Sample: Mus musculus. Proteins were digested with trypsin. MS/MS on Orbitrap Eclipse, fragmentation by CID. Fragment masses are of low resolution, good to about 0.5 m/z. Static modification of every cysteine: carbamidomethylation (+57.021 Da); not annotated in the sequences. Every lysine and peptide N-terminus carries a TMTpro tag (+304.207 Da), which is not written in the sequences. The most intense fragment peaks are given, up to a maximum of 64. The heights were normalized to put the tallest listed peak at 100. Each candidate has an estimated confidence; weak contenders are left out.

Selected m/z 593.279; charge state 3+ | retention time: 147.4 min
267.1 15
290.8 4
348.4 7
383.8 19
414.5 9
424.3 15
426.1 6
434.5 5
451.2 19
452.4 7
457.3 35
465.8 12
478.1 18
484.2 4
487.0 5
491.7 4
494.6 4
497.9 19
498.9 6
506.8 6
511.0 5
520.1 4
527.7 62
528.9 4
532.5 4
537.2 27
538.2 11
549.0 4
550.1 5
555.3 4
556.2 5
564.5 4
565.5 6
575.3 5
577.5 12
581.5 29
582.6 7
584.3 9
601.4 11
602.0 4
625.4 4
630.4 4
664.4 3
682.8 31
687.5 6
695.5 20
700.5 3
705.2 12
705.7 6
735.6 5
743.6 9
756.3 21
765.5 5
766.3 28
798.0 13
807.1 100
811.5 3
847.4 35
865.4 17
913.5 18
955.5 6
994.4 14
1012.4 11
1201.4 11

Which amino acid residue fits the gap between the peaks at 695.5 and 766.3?
Measured gap 70.8 versus residue mass 71.0: a match to alanine (A).

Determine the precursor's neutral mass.
It comes to 1776.815 Da, via (m/z − 1.00728) × 3.

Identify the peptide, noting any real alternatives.
FQDAFCGAYFTF - 99%

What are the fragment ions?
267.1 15 y2
290.8 4 ?
348.4 7 ?
383.8 19 b4(2+)
414.5 9 ?
424.3 15 a1
426.1 6 ?
434.5 5 ?
451.2 19 ?
452.4 7 ?
457.3 35 b5(2+)
465.8 12 ?
478.1 18 ?
484.2 4 ?
487.0 5 ?
491.7 4 ?
494.6 4 ?
497.9 19 ?
498.9 6 ?
506.8 6 ?
511.0 5 ?
520.1 4 ?
527.7 62 ?
528.9 4 ?
532.5 4 ?
537.2 27 b6(2+)
538.2 11 ?
549.0 4 ?
550.1 5 ?
555.3 4 ?
556.2 5 ?
564.5 4 ?
565.5 6 ?
575.3 5 ?
577.5 12 y4
581.5 29 ?
582.6 7 ?
584.3 9 ?
601.4 11 b8(2+)
602.0 4 ?
625.4 4 ?
630.4 4 ?
664.4 3 ?
682.8 31 b9(2+)
687.5 6 ?
695.5 20 b3
700.5 3 ?
705.2 12 y6
705.7 6 ?
735.6 5 ?
743.6 9 ?
756.3 21 b10(2+)
765.5 5 ?
766.3 28 b4
798.0 13 b11-H2O(2+)
807.1 100 b11(2+)
811.5 3 ?
847.4 35 ?
865.4 17 y7
913.5 18 b5
955.5 6 ?
994.4 14 ?
1012.4 11 y8
1201.4 11 b8

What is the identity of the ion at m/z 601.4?
That's b8(2+) at m/z 601.4, in other words the first 8 residues (FQDAFCGA), charge 2+.

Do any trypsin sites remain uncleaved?
Zero missed sites.